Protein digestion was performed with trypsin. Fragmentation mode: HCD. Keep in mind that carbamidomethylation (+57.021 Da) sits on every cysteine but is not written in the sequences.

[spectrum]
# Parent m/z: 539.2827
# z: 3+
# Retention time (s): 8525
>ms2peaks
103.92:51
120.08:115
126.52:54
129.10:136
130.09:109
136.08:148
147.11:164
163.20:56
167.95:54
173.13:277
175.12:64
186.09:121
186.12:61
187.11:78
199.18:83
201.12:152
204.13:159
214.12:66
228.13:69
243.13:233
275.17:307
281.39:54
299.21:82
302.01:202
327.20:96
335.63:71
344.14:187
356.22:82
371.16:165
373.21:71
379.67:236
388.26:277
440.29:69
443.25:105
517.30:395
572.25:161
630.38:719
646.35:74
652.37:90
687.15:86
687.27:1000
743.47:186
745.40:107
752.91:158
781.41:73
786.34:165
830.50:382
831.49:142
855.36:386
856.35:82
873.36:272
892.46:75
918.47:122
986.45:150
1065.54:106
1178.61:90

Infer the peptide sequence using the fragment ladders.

Precursor m/z 539.2827 at 3+ works out to 1614.826 Da neutral mass.

y ladder, starting at 19.018 for water plus a proton, read from the C-terminus:
y1 147.11: +128.09 = K
y2 204.13: +57.02 = G
y3 275.17: +71.04 = A
y4 388.26: +113.09 = L/I
y5 517.30: +129.04 = E
y6 630.38: +113.08 = L/I
y7 743.47: +113.09 = L/I
y8 830.50: +87.03 = S
Subtract the last y ion from the whole peptide (MH+): 785.33 = residues left unassigned

b ladder, starting at 1.007 for a proton, read from the N-terminus:
b? 572.25: +571.24 = residues left unassigned
b? 687.27: +115.02 = D
b? 786.34: +99.07 = V
b? 873.36: +87.02 = S
b? 986.45: +113.09 = L/I

Putting the steps together: <gap 571.24>DVSLLELAGK. This is not a full sequence. Any L could be I.

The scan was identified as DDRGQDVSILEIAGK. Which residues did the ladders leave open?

- DDRGQ: calculated 571.235, observed 571.24
Whole peptide: calculated 1614.821 Da, measured 1614.826.

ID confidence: firm
Peak annotations:
m/z 129.10: y1-H2O
m/z 130.09: y1-NH3
m/z 147.11: y1
m/z 173.13: int SI-CO
m/z 186.09: int GQ
m/z 186.12: y2-H2O
m/z 187.11: y2-NH3
m/z 201.12: int SI
m/z 204.13: y2
m/z 243.13: int LE
m/z 275.17: y3
m/z 335.63: b6-NH3(2+)
m/z 344.14: b6(2+)
m/z 356.22: int ILE
m/z 388.26: y4
m/z 443.25: int SILE
m/z 517.30: y5
m/z 572.25: b5
m/z 630.38: y6
m/z 687.27: b6
m/z 743.47: y7
m/z 786.34: b7
m/z 830.50: y8
m/z 855.36: b8-H2O
m/z 856.35: b8-NH3
m/z 873.36: b8
m/z 986.45: b9